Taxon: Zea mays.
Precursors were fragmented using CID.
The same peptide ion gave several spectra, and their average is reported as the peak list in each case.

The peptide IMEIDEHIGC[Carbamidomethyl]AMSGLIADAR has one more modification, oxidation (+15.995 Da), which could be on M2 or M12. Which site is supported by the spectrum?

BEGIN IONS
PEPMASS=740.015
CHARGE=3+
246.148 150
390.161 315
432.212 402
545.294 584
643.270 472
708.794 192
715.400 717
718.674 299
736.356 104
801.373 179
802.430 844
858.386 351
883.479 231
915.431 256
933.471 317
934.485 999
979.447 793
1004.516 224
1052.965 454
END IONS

Agreement with b11^2+ at 643.270, y16^2+ at 858.386 and y18^2+ at 979.447 is found for M2 but not for M12. M2 carries the modification: IM[Oxidation]EIDEHIGC[Carbamidomethyl]AMSGLIADAR.

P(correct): 99%
Peak identities:
y2	246.148
b3	390.161
y4	432.212
y5	545.294
b11^2+	643.270
b12^2+	708.794
y7	715.400
precursor-CH4SO^3+	718.674
y14^2+	736.356
y8	802.430
y16^2+	858.386
y9	933.471
y18^2+	979.447
y10	1004.516
y19^2+	1052.965